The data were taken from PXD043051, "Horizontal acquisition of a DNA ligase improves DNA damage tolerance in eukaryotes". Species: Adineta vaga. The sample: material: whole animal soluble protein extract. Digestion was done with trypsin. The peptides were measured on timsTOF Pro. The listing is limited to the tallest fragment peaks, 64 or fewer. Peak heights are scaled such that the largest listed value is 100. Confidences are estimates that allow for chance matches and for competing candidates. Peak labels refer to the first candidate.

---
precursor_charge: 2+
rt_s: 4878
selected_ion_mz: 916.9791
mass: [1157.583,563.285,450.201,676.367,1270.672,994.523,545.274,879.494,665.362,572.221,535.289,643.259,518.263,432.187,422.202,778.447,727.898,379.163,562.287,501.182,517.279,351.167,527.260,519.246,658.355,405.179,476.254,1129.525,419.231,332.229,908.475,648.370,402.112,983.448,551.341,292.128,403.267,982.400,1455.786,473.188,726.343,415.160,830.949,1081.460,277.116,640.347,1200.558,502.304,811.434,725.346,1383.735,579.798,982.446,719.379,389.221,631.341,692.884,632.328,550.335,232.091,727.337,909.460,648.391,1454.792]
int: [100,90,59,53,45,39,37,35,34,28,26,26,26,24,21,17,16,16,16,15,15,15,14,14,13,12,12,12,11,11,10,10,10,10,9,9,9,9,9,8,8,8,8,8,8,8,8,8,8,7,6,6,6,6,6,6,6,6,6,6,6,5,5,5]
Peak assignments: 332.23 = y2, 403.27 = y3, 550.34 = y4, 665.36 = y5, 778.45 = y6, 879.49 = y7, 994.52 = y8, 1157.58 = y9, 1270.67 = y10, 1454.79 = y12, 727.90 = y12 2+, 232.09 = b3, 379.16 = b4, 450.20 = b5, 563.29 = b6, 676.37 = b7, 719.38 = y12-NH3 2+, 432.19 = b5-H2O, 545.27 = b6-H2O, 658.36 = b7-H2O, 351.17 = a4, 422.20 = a5, 535.29 = a6, 648.37 = a7, 292.13 = internal-SGF, 389.22 = internal-GFAL, 1455.79 = y12 iso1
Candidate: SSGFALIYDTLDFAK[+57.0215]K (favoured, 70%)